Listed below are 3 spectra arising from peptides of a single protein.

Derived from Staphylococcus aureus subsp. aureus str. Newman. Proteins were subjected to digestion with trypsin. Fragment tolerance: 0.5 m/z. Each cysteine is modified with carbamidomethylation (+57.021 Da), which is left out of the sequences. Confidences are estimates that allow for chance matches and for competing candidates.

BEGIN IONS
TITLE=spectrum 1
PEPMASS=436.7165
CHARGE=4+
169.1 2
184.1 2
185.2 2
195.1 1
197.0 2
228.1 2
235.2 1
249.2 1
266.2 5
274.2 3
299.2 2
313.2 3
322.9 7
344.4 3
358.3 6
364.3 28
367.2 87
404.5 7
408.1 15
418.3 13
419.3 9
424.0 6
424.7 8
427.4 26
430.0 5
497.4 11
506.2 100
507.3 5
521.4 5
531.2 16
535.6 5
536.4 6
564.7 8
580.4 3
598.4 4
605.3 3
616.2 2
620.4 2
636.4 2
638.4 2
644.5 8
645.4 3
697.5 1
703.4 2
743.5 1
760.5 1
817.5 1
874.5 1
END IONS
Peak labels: y1 185.2 | y6^2 367.2 | y7^2 424.7 | y9^2 521.4 | b6 616.2 | b10^2 506.2 | b12^2 605.3 | b10-H2O^2 497.4 | b11-H2O^3 364.3
Candidate: HGGGCFSGK[Label:13C(6)15N(2)]DPTK[Label:13C(6)15N(2)]VDR[Label:13C(6)15N(4)]
Chance of being right: 0.99

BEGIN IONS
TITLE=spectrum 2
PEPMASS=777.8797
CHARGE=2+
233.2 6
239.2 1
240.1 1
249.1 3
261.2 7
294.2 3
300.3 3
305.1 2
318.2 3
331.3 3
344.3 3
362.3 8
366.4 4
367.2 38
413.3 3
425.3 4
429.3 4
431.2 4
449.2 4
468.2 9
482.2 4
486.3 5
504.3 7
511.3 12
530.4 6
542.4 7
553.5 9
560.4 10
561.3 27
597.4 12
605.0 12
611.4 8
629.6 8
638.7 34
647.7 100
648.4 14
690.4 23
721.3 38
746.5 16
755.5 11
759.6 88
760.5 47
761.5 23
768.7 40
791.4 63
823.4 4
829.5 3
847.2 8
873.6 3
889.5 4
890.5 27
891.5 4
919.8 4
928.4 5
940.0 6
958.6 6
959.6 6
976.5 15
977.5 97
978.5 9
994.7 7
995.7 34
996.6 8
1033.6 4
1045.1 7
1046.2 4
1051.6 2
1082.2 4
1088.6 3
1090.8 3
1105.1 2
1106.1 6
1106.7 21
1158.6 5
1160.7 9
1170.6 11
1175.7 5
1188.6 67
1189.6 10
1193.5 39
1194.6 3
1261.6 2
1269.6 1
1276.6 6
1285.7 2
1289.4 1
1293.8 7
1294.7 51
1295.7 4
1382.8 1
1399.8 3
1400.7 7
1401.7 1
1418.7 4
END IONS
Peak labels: y3 367.2 | y4 504.3 | y5 561.3 | y6 690.4 | y7 791.4 | y8 890.5 | y9 977.5 | y10 1106.7 | y11 1193.5 | y11^2 597.4 | y12 1294.7 | y12^2 647.7 | y13^2 721.3 | b2 261.2 | b3 362.3 | b4 449.2 | b10 1051.6 | b11 1188.6 | b12 1285.7 | b13 1400.7 | y4-H2O 486.3 | y10-H2O 1088.6 | y12-H2O 1276.6 | b3-H2O 344.3 | b4-H2O 431.2 | b5-H2O 560.4 | b7-H2O 746.5 | b9-H2O 976.5 | b10-H2O 1033.6 | b11-H2O 1170.6 | a2 233.2 | prec-H2O^2 768.7 | y8 13C 891.5 | y9 13C 978.5 | b11 13C 1189.6 | y11 13C 1194.6 | y12 13C 1295.7 | b13 13C 1401.7
Candidate: LFTSESVTEGHPDK[Label:13C(6)15N(2)]
Chance of being right: 0.99

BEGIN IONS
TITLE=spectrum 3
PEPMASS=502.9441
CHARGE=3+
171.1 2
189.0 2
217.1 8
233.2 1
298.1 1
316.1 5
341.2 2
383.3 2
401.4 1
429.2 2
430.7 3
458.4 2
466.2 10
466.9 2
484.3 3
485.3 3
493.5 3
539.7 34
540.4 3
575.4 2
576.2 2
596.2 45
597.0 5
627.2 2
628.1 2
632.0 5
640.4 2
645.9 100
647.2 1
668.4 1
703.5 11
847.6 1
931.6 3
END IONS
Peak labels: y3 383.3 | y7 931.6 | y7^2 466.2 | y8^2 539.7 | y9^2 596.2 | y10^2 645.9 | y11^2 703.5 | b2 217.1 | b3 316.1 | b4 429.2 | a2 189.0
Candidate: TDVLFPWEK[Label:13C(6)15N(2)]LDK[Label:13C(6)15N(2)]
Chance of being right: 0.99

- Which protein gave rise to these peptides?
  S-adenosylmethionine synthase (metK, A6QHX0).

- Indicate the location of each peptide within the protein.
  LFTSESVTEGHPDK (7-20), HGGGCFSGKDPTKVDR (271-286), TDVLFPWEKLDK (377-388).

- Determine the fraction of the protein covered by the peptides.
  They cover 42 of 397 residues (11%).